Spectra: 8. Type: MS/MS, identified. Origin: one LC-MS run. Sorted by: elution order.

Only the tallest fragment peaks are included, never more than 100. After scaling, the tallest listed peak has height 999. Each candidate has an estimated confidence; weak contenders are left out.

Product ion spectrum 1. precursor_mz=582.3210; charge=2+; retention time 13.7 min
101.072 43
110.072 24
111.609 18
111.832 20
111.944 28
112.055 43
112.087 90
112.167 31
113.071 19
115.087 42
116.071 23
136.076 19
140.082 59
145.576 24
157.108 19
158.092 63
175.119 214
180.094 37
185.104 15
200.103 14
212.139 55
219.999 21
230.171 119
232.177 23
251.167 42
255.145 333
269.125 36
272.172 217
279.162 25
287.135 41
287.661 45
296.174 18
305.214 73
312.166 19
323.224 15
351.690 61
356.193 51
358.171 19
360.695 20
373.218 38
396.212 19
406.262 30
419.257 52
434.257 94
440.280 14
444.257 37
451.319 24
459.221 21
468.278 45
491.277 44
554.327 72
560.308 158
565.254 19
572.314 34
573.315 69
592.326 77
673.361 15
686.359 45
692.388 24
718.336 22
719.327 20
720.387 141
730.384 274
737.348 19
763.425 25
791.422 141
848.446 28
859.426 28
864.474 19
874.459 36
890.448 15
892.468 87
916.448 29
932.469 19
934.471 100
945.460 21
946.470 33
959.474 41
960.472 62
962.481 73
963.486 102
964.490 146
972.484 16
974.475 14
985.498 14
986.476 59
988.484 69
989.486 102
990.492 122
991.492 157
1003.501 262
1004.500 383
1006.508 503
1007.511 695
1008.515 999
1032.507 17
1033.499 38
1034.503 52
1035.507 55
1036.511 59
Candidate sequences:
1. (+304.21)-EGTQATPR (99%)
Error: +0.6 ppm; Protein match: Large ribosomal subunit protein eL37z (RPL37A, Q8LFH7)
Fragment ions:
Q immonium 101.072
R-NH3 immonium 112.087
y1-H2O 157.108
y1-NH3 158.092
y1 175.119
y2-NH3 255.145
int. GTQ-H2O 269.125
y2 272.172
int. GTQ 287.135
tag ion 305.214
y3-NH3 356.193
int. GTQA 358.171
y3 373.218
a1 406.262
b1 434.257
y4 444.257
b2 491.277
y5 572.314
parent-H2O++ 573.315
b3 592.326
y6 673.361
a4 692.388
b4 720.387
y7 730.384
a5 763.425
b5 791.422
a6 864.474
b6-H2O 874.459
b6 892.468

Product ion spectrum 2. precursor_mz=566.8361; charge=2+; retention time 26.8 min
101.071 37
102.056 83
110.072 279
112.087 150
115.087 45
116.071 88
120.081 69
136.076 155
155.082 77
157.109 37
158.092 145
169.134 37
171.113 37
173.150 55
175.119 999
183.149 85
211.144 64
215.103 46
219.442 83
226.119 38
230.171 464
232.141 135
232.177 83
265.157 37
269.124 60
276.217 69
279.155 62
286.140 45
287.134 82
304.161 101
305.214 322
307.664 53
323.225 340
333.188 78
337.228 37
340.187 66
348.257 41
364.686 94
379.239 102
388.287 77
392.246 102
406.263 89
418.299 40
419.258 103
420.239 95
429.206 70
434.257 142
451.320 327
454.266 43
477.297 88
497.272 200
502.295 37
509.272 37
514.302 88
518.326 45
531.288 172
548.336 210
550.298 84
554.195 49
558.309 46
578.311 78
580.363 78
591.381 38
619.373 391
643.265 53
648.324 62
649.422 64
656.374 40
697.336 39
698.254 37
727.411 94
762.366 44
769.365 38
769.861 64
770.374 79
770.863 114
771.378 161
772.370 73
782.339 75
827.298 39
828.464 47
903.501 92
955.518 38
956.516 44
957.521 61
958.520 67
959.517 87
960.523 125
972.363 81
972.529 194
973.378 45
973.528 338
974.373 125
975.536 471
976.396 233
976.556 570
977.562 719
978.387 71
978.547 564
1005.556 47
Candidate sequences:
1. (+304.21)-TAAAPIER (98%)
Error: +0.3 ppm
Fragment ions:
E immonium 102.056
R-NH3 immonium 112.087
y1-H2O 157.109
y1-NH3 158.092
y1 175.119
y2-NH3 287.134
y2 304.161
tag ion 305.214
b1 406.263
b2 477.297
y4-NH3 497.272
y4 514.302
b3 548.336
a4 591.381
b4 619.373
y6 656.374
y7 727.411

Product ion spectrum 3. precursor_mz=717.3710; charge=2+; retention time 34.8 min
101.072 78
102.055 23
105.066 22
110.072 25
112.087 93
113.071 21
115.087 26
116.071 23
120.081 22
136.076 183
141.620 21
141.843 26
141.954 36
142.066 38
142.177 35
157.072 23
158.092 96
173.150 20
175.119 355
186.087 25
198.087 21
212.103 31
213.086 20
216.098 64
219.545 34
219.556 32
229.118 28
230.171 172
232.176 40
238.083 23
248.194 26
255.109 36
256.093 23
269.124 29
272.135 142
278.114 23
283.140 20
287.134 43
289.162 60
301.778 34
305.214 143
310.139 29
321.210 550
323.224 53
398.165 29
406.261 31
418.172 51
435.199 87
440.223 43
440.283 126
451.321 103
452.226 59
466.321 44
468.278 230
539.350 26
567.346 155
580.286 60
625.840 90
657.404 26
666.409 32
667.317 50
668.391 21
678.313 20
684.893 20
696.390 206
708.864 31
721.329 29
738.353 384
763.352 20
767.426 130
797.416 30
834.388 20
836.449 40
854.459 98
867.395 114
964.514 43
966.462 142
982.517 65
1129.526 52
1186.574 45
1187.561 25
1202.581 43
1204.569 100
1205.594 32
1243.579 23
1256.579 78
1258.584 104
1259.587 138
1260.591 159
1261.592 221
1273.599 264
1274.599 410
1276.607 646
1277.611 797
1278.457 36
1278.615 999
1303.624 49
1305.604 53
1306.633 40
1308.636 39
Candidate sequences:
1. (+304.21)-YVEASQYNR (99%)
Error: +0.2 ppm
Fragment ions:
Q immonium 101.072
E immonium 102.055
R-NH3 immonium 112.087
Y immonium 136.076
y1-NH3 158.092
y1 175.119
int. ASQ-H2O 269.124
y2-NH3 272.135
int. ASQ 287.134
y2 289.162
tag ion 305.214
y3-NH3 435.199
a1 440.283
y3 452.226
b1 468.278
a2 539.350
b2 567.346
y4 580.286
y5 667.317
a3 668.391
b3 696.390
parent-NH3++ 708.864
y6-NH3 721.329
y6 738.353
b4 767.426
b5-H2O 836.449
b5 854.459
y7 867.395
b6-H2O 964.514
y8 966.462
b6 982.517

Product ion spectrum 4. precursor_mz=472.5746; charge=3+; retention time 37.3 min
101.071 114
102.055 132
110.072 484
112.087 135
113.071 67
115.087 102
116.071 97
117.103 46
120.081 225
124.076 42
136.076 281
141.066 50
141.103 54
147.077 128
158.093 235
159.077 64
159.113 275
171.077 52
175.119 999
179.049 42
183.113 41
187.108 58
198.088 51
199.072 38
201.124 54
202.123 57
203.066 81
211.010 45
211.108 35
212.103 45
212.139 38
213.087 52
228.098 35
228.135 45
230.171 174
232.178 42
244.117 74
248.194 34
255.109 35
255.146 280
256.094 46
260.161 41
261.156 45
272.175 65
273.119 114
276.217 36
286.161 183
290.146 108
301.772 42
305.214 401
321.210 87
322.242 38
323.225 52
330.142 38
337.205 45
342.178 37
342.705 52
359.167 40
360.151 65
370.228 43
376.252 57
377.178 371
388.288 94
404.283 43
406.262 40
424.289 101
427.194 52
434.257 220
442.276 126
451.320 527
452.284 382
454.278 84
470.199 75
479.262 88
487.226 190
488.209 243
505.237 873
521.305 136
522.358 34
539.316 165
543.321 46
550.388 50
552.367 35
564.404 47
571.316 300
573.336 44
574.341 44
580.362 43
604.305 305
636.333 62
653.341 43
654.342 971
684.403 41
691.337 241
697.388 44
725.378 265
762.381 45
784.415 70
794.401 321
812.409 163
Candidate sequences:
1. (+304.21)-FSDASVQSDR (99%)
Error: +0.5 ppm; Protein match: Heat shock 70 kDa protein 2 (HSP70-2, P22954)
Fragment ions:
Q immonium 101.071
R-NH3 immonium 112.087
F immonium 120.081
int. AS-H2O 141.066
y1-NH3 158.093
int. AS 159.077
int. SV-CO 159.113
y1 175.119
int. SV 187.108
int. SD 203.066
int. VQ 228.135
y4-H2O++ 244.117
y2-NH3 273.119
y2 290.146
tag ion 305.214
y3-H2O 359.167
y3-NH3 360.151
y3 377.178
a1 424.289
b1 452.284
y4-H2O 487.226
y4-NH3 488.209
y4 505.237
b2-H2O 521.305
b2 539.316
y5 604.305
b3-H2O 636.333
b3 654.342
y6 691.337
a4 697.388
b4 725.378
y7 762.381
a5 784.415
b5-H2O 794.401
b5 812.409

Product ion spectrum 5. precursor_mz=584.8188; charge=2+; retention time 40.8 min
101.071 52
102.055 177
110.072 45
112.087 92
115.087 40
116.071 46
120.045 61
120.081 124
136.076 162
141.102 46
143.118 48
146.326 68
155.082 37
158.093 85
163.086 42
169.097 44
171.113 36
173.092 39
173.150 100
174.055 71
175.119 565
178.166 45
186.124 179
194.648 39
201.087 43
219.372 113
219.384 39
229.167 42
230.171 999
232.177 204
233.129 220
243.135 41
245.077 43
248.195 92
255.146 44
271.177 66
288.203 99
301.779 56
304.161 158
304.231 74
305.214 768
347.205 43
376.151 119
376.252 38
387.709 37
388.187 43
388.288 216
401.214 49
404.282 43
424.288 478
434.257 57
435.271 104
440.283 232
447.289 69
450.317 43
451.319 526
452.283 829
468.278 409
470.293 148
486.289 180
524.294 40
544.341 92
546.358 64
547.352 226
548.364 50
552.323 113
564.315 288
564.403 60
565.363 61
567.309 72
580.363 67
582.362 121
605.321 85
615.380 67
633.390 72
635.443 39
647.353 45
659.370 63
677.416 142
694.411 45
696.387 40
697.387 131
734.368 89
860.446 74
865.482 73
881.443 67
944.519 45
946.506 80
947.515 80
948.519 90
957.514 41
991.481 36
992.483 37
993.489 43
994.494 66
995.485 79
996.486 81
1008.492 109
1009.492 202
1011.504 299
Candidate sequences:
1. (+304.21)-GQDEFIR (85%)
Error: +1.9 ppm
Fragment ions:
Q immonium 101.071
E immonium 102.055
R-NH3 immonium 112.087
F immonium 120.081
y1-NH3 158.093
y1 175.119
y2-NH3 271.177
y2 288.203
tag ion 305.214
y3 435.271
y4 564.315
b3 605.321
b4 734.368
b5 881.443

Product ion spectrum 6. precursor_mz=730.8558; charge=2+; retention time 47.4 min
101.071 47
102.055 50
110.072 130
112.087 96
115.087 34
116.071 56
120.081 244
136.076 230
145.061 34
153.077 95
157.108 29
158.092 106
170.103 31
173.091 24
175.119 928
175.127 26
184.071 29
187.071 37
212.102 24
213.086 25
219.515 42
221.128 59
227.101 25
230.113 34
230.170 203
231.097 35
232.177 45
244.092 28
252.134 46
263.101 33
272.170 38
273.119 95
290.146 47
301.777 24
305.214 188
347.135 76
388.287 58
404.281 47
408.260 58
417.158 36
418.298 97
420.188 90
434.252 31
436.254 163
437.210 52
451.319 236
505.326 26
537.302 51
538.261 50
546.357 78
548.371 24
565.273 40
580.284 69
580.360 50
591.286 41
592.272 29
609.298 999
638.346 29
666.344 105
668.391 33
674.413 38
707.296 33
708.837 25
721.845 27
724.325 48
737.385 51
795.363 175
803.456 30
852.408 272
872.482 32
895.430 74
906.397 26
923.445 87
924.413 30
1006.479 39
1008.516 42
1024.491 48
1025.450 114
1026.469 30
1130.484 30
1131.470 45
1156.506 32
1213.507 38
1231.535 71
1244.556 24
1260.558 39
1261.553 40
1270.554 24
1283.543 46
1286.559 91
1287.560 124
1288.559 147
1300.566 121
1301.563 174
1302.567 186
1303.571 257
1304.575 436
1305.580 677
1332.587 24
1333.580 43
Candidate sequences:
1. (+304.21)-MTEADATFDR (99%)
Error: +2.2 ppm
Fragment ions:
E immonium 102.055
R-NH3 immonium 112.087
F immonium 120.081
y1-H2O 157.108
y1-NH3 158.092
int. AT 173.091
y1 175.119
int. AD 187.071
int. TE-H2O 213.086
int. TE 231.097
int. FD 263.101
y2-NH3 273.119
y2 290.146
tag ion 305.214
a1 408.260
int. TEAD 417.158
y3-NH3 420.188
b1 436.254
y3 437.210
b2 537.302
y4 538.261
y5-H2O 591.286
y5-NH3 592.272
y5 609.298
a3 638.346
b3 666.344
y6-NH3 707.296
parent-H2O++ 721.845
y6 724.325
b4 737.385
y7 795.363
b5 852.408
y8-H2O 906.397
b6 923.445
y8 924.413
b7-H2O 1006.479
b7 1024.491
y9 1025.450

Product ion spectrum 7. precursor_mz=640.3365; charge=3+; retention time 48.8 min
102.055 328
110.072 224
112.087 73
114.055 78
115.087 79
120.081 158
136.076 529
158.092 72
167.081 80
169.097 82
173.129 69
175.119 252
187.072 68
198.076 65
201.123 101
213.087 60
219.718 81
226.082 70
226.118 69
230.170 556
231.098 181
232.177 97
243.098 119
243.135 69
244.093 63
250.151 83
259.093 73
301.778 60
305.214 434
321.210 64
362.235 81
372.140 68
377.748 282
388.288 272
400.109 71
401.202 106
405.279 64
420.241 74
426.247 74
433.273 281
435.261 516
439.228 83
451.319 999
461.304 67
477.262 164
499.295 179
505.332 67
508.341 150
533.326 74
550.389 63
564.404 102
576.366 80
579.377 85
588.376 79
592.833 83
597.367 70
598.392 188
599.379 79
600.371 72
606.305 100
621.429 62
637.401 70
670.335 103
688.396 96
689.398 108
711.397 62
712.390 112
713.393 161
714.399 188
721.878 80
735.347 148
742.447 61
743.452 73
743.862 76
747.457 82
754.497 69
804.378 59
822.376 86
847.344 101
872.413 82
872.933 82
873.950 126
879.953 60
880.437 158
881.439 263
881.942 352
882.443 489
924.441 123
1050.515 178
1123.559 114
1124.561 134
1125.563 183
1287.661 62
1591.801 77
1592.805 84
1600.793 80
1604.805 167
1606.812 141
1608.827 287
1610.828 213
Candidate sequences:
1. (+304.21)-GDEESLDDRFK(+304.21) (99%)
Error: -2.7 ppm; Protein match: GTP binding protein-like (HFLX, Q9FJM0)
Fragment ions:
E immonium 102.055
R-NH3 immonium 112.087
F immonium 120.081
tag ion 305.214
b1 362.235
y3++ 377.748
y4++ 435.261
y1 451.319
b2 477.262
y7++ 592.833
y2 598.392
b3 606.305
y9++ 721.878
b4 735.347
b5 822.376

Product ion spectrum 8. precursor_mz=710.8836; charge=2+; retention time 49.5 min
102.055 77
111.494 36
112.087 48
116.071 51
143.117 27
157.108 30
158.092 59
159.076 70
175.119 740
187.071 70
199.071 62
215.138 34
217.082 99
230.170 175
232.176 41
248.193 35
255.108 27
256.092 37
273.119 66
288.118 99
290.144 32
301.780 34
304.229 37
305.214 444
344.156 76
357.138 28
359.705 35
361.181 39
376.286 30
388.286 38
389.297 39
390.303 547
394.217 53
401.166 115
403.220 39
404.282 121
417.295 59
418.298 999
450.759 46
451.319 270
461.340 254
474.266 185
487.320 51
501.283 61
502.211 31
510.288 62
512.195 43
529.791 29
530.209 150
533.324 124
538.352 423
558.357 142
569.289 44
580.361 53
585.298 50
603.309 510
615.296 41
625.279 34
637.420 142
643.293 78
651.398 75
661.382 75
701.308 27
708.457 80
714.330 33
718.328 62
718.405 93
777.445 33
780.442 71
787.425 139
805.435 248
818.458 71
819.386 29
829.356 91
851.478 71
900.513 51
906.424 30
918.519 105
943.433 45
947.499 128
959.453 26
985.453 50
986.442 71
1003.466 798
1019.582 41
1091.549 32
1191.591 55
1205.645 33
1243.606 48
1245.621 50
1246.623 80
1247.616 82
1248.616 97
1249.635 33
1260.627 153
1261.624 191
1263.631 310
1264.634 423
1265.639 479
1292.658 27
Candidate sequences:
1. (+304.21)-IPSTDEIADR (95%)
Error: -0.3 ppm
Fragment ions:
E immonium 102.055
R-NH3 immonium 112.087
y1-H2O 157.108
y1-NH3 158.092
y1 175.119
y2-NH3 273.119
y2 290.144
tag ion 305.214
y3-NH3 344.156
y3 361.181
a1 390.303
int. PSTD 401.166
b1 418.298
y4 474.266
int. PSTDE 530.209
y5-H2O 585.298
y5 603.309
int. PSTDEI 643.293
y6-NH3 701.308
y6 718.328
b5 818.458
y7 819.386
y8 906.424
b6 947.499
y9-H2O 985.453
y9-NH3 986.442
y9 1003.466

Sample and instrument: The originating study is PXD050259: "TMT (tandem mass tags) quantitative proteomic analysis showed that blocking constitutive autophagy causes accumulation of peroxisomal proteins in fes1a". Species of origin: Arabidopsis thaliana. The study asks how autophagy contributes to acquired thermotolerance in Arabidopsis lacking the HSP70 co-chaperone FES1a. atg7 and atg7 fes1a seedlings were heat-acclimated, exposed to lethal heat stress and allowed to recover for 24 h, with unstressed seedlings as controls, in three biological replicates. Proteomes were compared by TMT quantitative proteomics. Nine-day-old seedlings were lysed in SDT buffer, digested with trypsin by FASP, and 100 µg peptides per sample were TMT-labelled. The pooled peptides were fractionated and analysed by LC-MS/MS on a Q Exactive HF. Experimental condition: material: seedlings; medium: MS solid medium. The proteins had been digested by trypsin. Data were collected with HCD fragmentation on Q Exactive HF.